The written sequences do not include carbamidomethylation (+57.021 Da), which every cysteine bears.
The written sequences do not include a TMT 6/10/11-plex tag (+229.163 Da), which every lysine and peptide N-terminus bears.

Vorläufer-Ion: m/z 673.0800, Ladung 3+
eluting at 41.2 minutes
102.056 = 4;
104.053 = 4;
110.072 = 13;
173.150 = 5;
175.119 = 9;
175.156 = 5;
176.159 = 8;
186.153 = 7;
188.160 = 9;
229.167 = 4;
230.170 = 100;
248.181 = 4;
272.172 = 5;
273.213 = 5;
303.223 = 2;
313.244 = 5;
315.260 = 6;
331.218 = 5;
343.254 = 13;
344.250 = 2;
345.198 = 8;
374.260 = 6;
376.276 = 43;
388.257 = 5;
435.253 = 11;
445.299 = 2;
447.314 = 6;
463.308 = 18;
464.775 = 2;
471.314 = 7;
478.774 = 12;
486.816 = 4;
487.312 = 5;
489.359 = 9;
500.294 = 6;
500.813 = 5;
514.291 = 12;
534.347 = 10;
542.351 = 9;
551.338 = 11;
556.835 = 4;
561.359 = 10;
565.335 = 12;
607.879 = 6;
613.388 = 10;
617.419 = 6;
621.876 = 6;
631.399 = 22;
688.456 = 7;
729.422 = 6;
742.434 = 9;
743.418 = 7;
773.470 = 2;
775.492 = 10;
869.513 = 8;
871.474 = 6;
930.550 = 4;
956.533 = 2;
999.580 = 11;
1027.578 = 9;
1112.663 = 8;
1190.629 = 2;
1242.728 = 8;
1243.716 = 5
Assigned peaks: 102.056 is E immonium; 230.170 is tag ion; 303.223 is a1; 331.218 is b1; 376.276 is y1; 388.257 is b3++; 489.359 is y2; 500.813 is b5++; 542.351 is internal SKP; 565.335 is b6++; 617.419 is y4; 621.876 is b7++; 688.456 is y5; 729.422 is b10++
Proposed peptide: TSKPQELSAGALK
Match confidence: high, 99%
PTMs: only the fixed ones; Molecular formula: C81[13C]12H160N19[15N]3O26; Theoretical neutral mass: 2016.2188 Da; Explained intensity: 37%; Cleavages seen: 10 of 12; Source protein: Tyrosine-protein phosphatase non-receptor type 12 (Ptpn12, P35831); Position in protein: 474-486

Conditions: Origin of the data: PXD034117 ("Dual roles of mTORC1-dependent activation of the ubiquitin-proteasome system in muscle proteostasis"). Material from Mus musculus was analysed. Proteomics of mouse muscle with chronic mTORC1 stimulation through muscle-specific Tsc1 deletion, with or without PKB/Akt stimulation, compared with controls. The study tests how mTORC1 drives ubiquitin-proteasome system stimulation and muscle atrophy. Experimental condition: material: skeletal muscle. Protease used: trypsin. Acquisition was done on Q Exactive HF.